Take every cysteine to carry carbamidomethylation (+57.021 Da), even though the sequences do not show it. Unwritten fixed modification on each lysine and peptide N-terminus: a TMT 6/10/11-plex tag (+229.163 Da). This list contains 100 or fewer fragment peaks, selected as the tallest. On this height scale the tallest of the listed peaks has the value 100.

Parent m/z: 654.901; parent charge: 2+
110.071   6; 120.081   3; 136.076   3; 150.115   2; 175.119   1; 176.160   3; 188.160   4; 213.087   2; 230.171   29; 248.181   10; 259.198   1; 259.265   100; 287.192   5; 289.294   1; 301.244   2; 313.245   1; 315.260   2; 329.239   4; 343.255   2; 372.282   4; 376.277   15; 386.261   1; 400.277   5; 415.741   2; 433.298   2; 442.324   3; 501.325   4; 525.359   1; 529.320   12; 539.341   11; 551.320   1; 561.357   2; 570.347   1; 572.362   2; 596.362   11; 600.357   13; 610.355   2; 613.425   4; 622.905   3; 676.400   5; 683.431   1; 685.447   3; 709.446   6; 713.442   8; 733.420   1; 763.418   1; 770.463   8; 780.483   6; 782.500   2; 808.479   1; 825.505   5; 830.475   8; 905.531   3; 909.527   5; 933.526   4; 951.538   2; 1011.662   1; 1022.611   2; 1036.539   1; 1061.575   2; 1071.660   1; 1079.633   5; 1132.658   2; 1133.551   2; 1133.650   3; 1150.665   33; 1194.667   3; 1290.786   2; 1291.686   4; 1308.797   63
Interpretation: GLEALGYK
Chance of being right: 99%
Explained intensity: 47%
Bonds covered: 7 of 7
Species: Bacillus subtilis
Precursor neutral mass: 1307.787 Da
Peak annotations: 376.277 y1 +K | 539.341 y2 +Y | 596.362 y3 +G | 709.446 y4 +L | 780.483 y5 +A | 909.527 y6 +E | 1022.611 y7 +L | 287.192 b1 +G | 400.277 b2 +L | 529.320 b3 +E | 600.357 b4 +A | 713.442 b5 +L | 770.463 b6 +G | 933.526 b7 +Y | 259.198 a1 | 372.282 a2 | 501.325 a3 | 572.362 a4 | 685.447 a5 | 905.531 a7 | 1308.797 parent | 136.076 immonium Y | 230.171 intact tag

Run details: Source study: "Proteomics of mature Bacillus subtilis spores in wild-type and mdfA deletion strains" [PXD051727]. Organism(s): Bacillus subtilis PY79. Experimental condition: strain: PY79; material: mature spores; extract: high pH reversed-phase peptide fraction; fraction: 5. The proteins underwent trypsin digestion. Spectra were acquired on Orbitrap Fusion.